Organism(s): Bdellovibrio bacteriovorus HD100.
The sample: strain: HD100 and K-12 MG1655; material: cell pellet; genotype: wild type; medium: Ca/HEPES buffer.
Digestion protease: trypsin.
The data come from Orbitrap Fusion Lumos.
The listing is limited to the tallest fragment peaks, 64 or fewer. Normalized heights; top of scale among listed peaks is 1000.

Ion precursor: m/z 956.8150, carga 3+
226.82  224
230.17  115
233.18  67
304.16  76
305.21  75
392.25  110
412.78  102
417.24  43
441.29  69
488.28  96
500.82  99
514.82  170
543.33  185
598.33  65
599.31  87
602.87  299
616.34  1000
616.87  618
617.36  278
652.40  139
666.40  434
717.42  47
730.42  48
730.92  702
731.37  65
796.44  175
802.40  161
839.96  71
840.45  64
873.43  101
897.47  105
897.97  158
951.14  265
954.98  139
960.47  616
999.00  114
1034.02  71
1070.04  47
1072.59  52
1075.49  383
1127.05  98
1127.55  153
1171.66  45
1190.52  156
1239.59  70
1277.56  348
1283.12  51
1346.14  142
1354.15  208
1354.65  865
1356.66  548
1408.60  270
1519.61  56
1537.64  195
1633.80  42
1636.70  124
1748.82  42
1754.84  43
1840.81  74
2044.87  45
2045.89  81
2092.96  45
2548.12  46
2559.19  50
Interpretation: (+304.21)-SK(+304.21)GFGFVEMSDDSAADQAIER (near certain)
Modified residues: a TMTpro tag on the N-terminus and a TMTpro tag on K2
Chemical formula: C111[13C]14H196N28[15N]4O42S
Calculated mass: 2867.4257 Da
Error: -0.9 ppm
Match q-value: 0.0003
Taxon: Bdellovibrio bacteriovorus
Stretches of unproven order: E20-R21
Marked peaks: 304.16 (y2) | 305.21 (cleaved tag) | 392.25 (b1) | 412.78 (b2 2+) | 417.24 (y3) | 441.29 (b3 2+) | 488.28 (y4) | 514.82 (b4 2+) | 543.33 (b5 2+) | 598.33 (y5-H2O) | 599.31 (y5-NH3) | 616.34 (y5) | 616.87 (b6 2+) | 666.40 (b7 2+) | 730.92 (b8 2+) | 731.37 (y6) | 796.44 (b9 2+) | 802.40 (y7) | 839.96 (b10 2+) | 873.43 (y8) | 897.47 (b11 2+) | 897.97 (b11 2+ isotope) | 951.14 (prec-NH3 3+) | 954.98 (b12 2+) | 960.47 (y9) | 1034.02 (b14 2+) | 1075.49 (y10) | 1127.05 (b16 2+) | 1127.55 (b16 2+ isotope) | 1190.52 (y11) | 1277.56 (y12) | 1408.60 (y13) | 1537.64 (y14) | 1636.70 (y15) | 1840.81 (y17) | 2044.87 (y19)